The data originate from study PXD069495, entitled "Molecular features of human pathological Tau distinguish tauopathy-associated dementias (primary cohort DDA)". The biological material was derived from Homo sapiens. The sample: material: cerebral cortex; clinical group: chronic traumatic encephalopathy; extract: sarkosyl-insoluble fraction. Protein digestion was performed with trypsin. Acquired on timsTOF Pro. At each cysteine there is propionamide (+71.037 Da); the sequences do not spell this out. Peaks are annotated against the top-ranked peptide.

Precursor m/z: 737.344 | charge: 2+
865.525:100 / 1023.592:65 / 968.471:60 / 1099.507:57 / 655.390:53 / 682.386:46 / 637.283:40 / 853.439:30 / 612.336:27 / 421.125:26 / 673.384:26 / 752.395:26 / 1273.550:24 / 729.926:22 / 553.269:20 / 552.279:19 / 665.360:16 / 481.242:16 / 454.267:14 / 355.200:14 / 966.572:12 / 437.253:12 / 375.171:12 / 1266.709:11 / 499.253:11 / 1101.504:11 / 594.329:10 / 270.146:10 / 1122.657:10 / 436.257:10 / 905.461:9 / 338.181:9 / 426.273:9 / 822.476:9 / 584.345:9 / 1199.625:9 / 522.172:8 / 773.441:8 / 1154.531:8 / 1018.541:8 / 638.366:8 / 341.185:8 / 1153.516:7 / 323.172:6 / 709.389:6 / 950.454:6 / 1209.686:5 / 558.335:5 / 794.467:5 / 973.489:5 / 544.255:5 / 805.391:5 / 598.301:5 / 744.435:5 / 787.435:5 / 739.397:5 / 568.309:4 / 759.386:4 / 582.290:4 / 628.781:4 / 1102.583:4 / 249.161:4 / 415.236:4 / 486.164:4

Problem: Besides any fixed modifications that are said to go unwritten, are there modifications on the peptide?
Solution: Negative.

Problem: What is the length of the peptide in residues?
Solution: Its length is 12 residues.

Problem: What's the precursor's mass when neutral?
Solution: Computed: 1472.673 Da. Method: (m/z − 1.00728) × 2.

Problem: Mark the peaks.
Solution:
m/z 338.181: y2
m/z 375.171: b3
m/z 421.125: int(CMD)
m/z 437.253: y3
m/z 522.172: int(CMDT)
m/z 552.279: y4
m/z 637.283: y10^2+
m/z 665.360: y5
m/z 752.395: y6
m/z 853.439: y7
m/z 950.454: y8-H2O
m/z 968.471: y8
m/z 1099.507: y9
m/z 1273.550: y10

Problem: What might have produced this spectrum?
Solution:
1. SLCMDTSLDVYR (0.99)

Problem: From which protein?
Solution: Dehydrogenase/reductase SDR family member 7 (DHRS7, Q9Y394), residues 145 to 156.